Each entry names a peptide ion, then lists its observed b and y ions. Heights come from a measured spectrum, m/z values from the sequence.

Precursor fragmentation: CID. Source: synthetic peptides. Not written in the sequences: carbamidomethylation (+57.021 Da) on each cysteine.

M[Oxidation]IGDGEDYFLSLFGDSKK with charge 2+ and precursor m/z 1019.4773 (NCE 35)
318.148 0.017 (b3)
362.240 0.181 (y3)
433.175 0.243 (b4)
477.267 0.041 (y4)
490.197 0.017 (b5)
534.288 0.263 (y5)
571.316 0.012 (y10++)
619.239 0.091 (b6)
681.357 0.486 (y6)
710.361 0.052 (y12++)
734.266 0.290 (b7)
774.883 0.007 (y13++)
794.441 0.274 (y7)
803.393 0.592 (y14++)
860.907 0.039 (y15++)
881.473 1.000 (y8)
889.418 0.656 (y16++)
897.329 0.155 (b8)
945.960 0.066 (y17++)
946.425 0.165 (b17++)
994.557 0.543 (y9)
1044.398 0.076 (b9)
1141.625 0.485 (y10)
1157.482 0.180 (b10)
1244.514 0.087 (b11)
1304.688 0.852 (y11)
1357.598 0.099 (b12)
1419.715 0.376 (y12)
1504.667 0.076 (b13)
1548.758 0.053 (y13)
1561.688 0.014 (b14)
1605.780 0.582 (y14)
1676.715 0.171 (b15)
1720.807 0.056 (y15)
1763.747 0.014 (b16)
1777.828 0.181 (y16)
1890.912 0.002 (y17)
1891.842 0.024 (b17)

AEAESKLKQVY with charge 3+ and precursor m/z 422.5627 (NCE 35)
182.081 0.044 (y1)
201.087 0.118 (b2)
269.155 0.001 (y4++)
272.124 0.010 (b3)
281.150 0.004 (y2)
308.650 0.003 (b6++)
325.697 0.005 (y5++)
365.193 0.002 (b7++)
389.745 0.003 (y6++)
401.167 0.022 (b4)
409.208 0.004 (y3)
429.240 0.001 (b8++)
433.261 0.082 (y7++)
488.199 0.002 (b5)
493.269 0.005 (b9++)
497.782 0.037 (y8++)
533.301 1.000 (y9++)
537.303 0.005 (y4)
542.803 0.076 (b10++)
597.822 0.066 (y10++)
616.294 0.003 (b6)
650.387 0.008 (y5)
729.378 0.001 (b7)
778.482 0.001 (y6)
857.473 0.001 (b8)
865.514 0.001 (y7)
985.531 0.001 (b9)

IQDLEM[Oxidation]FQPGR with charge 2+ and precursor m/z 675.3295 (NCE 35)
232.140 0.019 (y2)
242.150 0.100 (b2)
329.193 1.000 (y3)
357.177 0.123 (b3)
376.181 0.006 (y6++)
457.252 0.208 (y4)
470.261 0.046 (b4)
497.245 0.037 (y8++)
554.758 0.042 (y9++)
599.304 0.099 (b5)
604.320 0.222 (y5)
618.788 0.100 (y10++)
746.339 0.062 (b6)
751.356 0.206 (y6)
880.398 0.387 (y7)
893.407 0.194 (b7)
993.482 0.161 (y8)
1021.466 0.926 (b8)
1108.509 0.570 (y9)
1118.519 0.048 (b9)
1175.540 0.076 (b10)
1236.568 0.002 (y10)

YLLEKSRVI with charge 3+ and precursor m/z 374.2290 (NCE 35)
132.102 0.004 (y1)
231.170 0.002 (y2)
237.655 0.006 (y4++)
277.155 0.114 (b2)
301.703 0.027 (y5++)
324.192 0.008 (b5++)
366.224 0.028 (y6++)
367.708 0.031 (b6++)
387.271 0.014 (y3)
390.239 0.004 (b3)
422.766 1.000 (y7++)
445.758 0.003 (b7++)
474.303 0.027 (y4)
479.308 0.192 (y8++)
495.293 0.028 (b8++)
519.281 0.006 (b4)
602.398 0.012 (y5)
647.376 0.001 (b5)
731.441 0.003 (y6)
734.408 0.001 (b6)

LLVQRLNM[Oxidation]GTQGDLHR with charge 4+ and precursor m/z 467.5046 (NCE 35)
156.593 0.001 (y2++)
175.119 0.003 (y1)
199.775 0.010 (y5+++)
213.135 0.012 (y3++)
227.175 0.070 (b2)
242.461 0.001 (y6+++)
270.648 0.001 (y4++)
276.144 0.001 (y7+++)
295.151 0.002 (y8+++)
299.159 0.002 (y5++)
305.705 0.001 (b5++)
312.178 0.005 (y2)
326.244 0.010 (b3)
344.163 0.002 (y9+++)
362.247 0.003 (b6++)
363.188 0.002 (y6++)
382.177 0.002 (y10+++)
413.712 0.003 (y7++)
419.269 0.005 (b7++)
419.872 0.002 (y11+++)
425.262 0.005 (y3)
442.223 0.012 (y8++)
454.302 0.005 (b4)
492.787 0.006 (b8++)
514.592 0.133 (y13+++)
515.740 0.021 (y9++)
521.297 0.002 (b9++)
540.289 0.003 (y4)
547.614 1.000 (y14+++)
564.966 0.002 (b15+++)
571.821 0.003 (b10++)
572.762 0.014 (y10++)
597.310 0.011 (y5)
610.404 0.001 (b5)
629.304 0.005 (y11++)
664.361 0.001 (b12++)
707.354 0.003 (y12++)
721.875 0.009 (b13++)
723.488 0.003 (b6)
725.369 0.007 (y6)
771.384 0.002 (y13++)
826.417 0.001 (y7)
837.531 0.001 (b7)
877.460 0.001 (y15++)
883.438 0.001 (y8)
984.566 0.001 (b8)

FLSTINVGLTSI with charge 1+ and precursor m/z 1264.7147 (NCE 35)
449.239 0.035 (b4)
490.287 0.042 (y5)
562.324 0.058 (b5)
589.356 0.164 (y6)
676.366 0.141 (b6)
703.398 0.582 (y7)
775.435 0.778 (b7)
816.483 0.137 (y8)
832.456 0.203 (b8)
917.530 0.153 (y9)
945.540 0.634 (b9)
1004.562 0.267 (y10)
1046.588 0.828 (b10)
1117.646 0.043 (y11)
1133.620 1.000 (b11)

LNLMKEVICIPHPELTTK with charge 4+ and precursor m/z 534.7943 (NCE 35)
175.108 0.028 (y3++)
228.134 0.087 (b2)
248.160 0.007 (y2)
275.820 0.022 (y7+++)
296.171 0.023 (y5++)
308.171 0.018 (y8+++)
341.218 0.037 (b3)
344.697 0.042 (y6++)
349.208 0.012 (y3)
365.202 0.017 (b6++)
399.210 0.079 (y10+++)
413.227 0.053 (y7++)
414.736 0.066 (b7++)
436.904 0.114 (y11+++)
461.753 0.131 (y8++)
462.292 0.115 (y4)
469.927 0.127 (y12+++)
471.278 0.098 (b8++)
472.259 0.064 (b4)
483.597 0.038 (b12+++)
512.941 0.171 (y13+++)
515.948 0.398 (b13+++)
518.295 0.213 (y9++)
551.293 0.034 (b9++)
555.640 0.129 (y14+++)
558.962 0.031 (b14+++)
591.335 0.058 (y5)
596.656 0.025 (b15+++)
598.311 0.583 (y10++)
599.320 0.431 (y15+++)
600.354 0.043 (b5)
607.835 0.056 (b10++)
630.339 0.054 (b16+++)
637.014 1.000 (y16+++)
654.853 0.184 (y11++)
656.362 0.061 (b11++)
664.022 0.028 (b17+++)
675.029 0.510 (y17+++)
688.388 0.215 (y6)
704.387 0.098 (y12++)
724.891 0.020 (b12++)
729.396 0.061 (b6)
768.908 0.027 (y13++)
773.418 0.080 (b13++)
825.446 0.036 (y7)
828.465 0.067 (b7)
832.956 0.018 (y14++)
837.939 0.010 (b14++)
894.481 0.011 (b15++)
898.476 0.004 (y15++)
922.499 0.068 (y8)
941.549 0.008 (b8)
1012.039 0.003 (y17++)
1035.583 0.005 (y9)
1101.579 0.003 (b9)
1214.664 0.001 (b10)

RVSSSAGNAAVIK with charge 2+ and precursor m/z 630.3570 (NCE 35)
256.177 0.015 (b2)
260.197 0.176 (y2)
294.659 0.002 (b6++)
308.195 0.001 (y6++)
323.169 0.006 (b7++)
343.209 0.017 (b3)
359.265 0.077 (y3)
372.224 0.008 (y8++)
380.191 0.035 (b8++)
415.709 0.401 (b9++)
415.740 0.401 (y9++)
430.241 0.065 (b4)
430.302 0.065 (y4)
451.228 0.231 (b10++)
459.256 0.002 (y10++)
500.762 0.125 (b11++)
501.340 0.125 (y5)
517.273 0.023 (b5)
552.306 0.014 (y12++)
557.304 0.033 (b12++)
588.310 0.045 (b6)
615.382 0.041 (y6)
645.331 0.024 (b7)
672.404 0.022 (y7)
743.441 0.020 (y8)
759.374 0.089 (b8)
830.411 0.132 (b9)
830.473 0.132 (y9)
901.449 0.586 (b10)
917.505 0.014 (y10)
1000.517 1.000 (b11)
1004.537 0.024 (y11)
1103.605 0.035 (y12)
1113.601 0.406 (b12)

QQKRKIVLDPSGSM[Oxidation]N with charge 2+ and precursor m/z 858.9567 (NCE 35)
367.128 0.007 (y3)
385.219 0.013 (b3)
424.150 0.015 (y4)
511.182 0.014 (y5)
541.320 0.005 (b4)
608.234 1.000 (y6)
647.385 0.042 (b11++)
669.415 0.021 (b5)
723.261 0.087 (y7)
730.898 0.029 (y13++)
782.500 0.082 (b6)
792.930 0.115 (b14++)
836.345 0.086 (y8)
881.568 0.069 (b7)
935.414 0.028 (y9)
994.652 0.111 (b8)
1048.498 0.008 (y10)
1109.679 0.984 (b9)
1332.694 0.018 (y12)
1460.789 0.006 (y13)

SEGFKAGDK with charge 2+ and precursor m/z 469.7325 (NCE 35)
147.113 0.056 (y1)
217.082 0.263 (b2)
259.650 0.013 (y5++)
262.140 0.015 (y2)
274.103 0.083 (b3)
275.137 0.012 (b5++)
319.161 0.050 (y3)
333.184 0.014 (y6++)
339.166 0.010 (b7++)
361.695 0.701 (y7++)
390.198 0.162 (y4)
421.172 0.170 (b4)
426.217 0.099 (y8++)
518.293 0.149 (y5)
549.267 0.020 (b5)
620.304 0.026 (b6)
665.362 0.095 (y6)
677.325 0.017 (b7)
722.383 1.000 (y7)
792.352 0.244 (b8)
851.426 0.005 (y8)

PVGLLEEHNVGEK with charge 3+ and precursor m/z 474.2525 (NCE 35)
147.113 0.005 (y1)
197.128 0.046 (b2)
254.150 0.008 (b3)
273.648 0.001 (y5++)
276.155 0.005 (y2)
333.177 0.019 (y3)
342.177 0.042 (y6++)
367.234 0.017 (b4)
406.698 0.056 (y7++)
432.245 0.013 (y4)
438.235 0.023 (b8++)
480.318 0.008 (b5)
495.256 0.019 (b9++)
527.762 0.076 (y9++)
544.790 0.085 (b10++)
546.288 0.040 (y5)
573.301 0.009 (b11++)
584.304 0.011 (y10++)
609.361 0.040 (b6)
612.815 1.000 (y11++)
637.822 0.037 (b12++)
662.349 0.250 (y12++)
683.347 0.026 (y6)
738.403 0.006 (b7)
812.390 0.018 (y7)
875.462 0.003 (b8)
941.432 0.020 (y8)
989.505 0.001 (b9)
1054.516 0.002 (y9)
1088.573 0.001 (b10)

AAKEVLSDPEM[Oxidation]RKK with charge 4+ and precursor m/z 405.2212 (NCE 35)
136.092 0.001 (b3++)
143.081 0.011 (b2)
144.441 0.001 (y3+++)
147.113 0.008 (y1)
193.453 0.001 (y4+++)
216.158 0.001 (y3++)
236.467 0.071 (y5+++)
250.147 0.009 (b5++)
268.818 0.024 (y6+++)
271.176 0.006 (b3)
275.208 0.003 (y2)
289.676 0.024 (y4++)
306.689 0.158 (b6++)
307.160 0.158 (y7+++)
336.171 0.090 (y8+++)
350.205 0.022 (b7++)
354.197 0.005 (y5++)
373.866 0.064 (y9+++)
400.219 0.005 (b4)
402.723 0.001 (y6++)
407.719 0.001 (b8++)
448.559 0.002 (b12+++)
449.903 0.002 (y11+++)
456.245 0.002 (b9++)
460.237 0.079 (y7++)
491.257 0.023 (b13+++)
492.601 0.089 (y12+++)
499.287 0.148 (b5)
503.753 1.000 (y8++)
516.280 0.052 (y13+++)
520.767 0.003 (b10++)
560.295 0.064 (y9++)
578.344 0.012 (y4)
594.284 0.006 (b11++)
609.829 0.002 (y10++)
612.372 0.043 (b6)
672.335 0.014 (b12++)
674.350 0.004 (y11++)
699.404 0.003 (b7)
707.387 0.001 (y5)
736.382 0.001 (b13++)
773.917 0.001 (y13++)
804.440 0.001 (y6)
814.430 0.004 (b8)

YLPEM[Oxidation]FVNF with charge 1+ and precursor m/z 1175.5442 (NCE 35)
374.207 0.063 (b3)
503.250 0.021 (b4)
650.285 0.023 (b5)
673.301 0.018 (y5)
797.354 0.083 (b6)
802.344 0.004 (y6)
896.422 0.292 (b7)
899.397 1.000 (y7)
1010.465 0.162 (b8)
1012.481 0.004 (y8)

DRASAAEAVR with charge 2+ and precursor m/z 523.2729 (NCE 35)
175.119 0.065 (y1)
251.124 0.006 (b5++)
272.135 0.031 (b2)
273.156 0.005 (y5++)
274.187 0.012 (y2)
343.172 0.027 (b3)
345.224 0.122 (y3)
351.164 0.017 (b7++)
352.190 0.016 (y7++)
386.683 0.035 (b8++)
387.709 0.017 (y8++)
430.204 0.012 (b4)
436.217 0.031 (b9++)
465.759 1.000 (y9++)
474.267 0.066 (y4)
501.242 0.374 (b5)
545.304 0.041 (y5)
572.279 0.031 (b6)
616.341 0.043 (y6)
701.321 0.133 (b7)
703.373 0.057 (y7)
772.358 0.060 (b8)
774.410 0.116 (y8)
871.427 0.107 (b9)
930.512 0.001 (y9)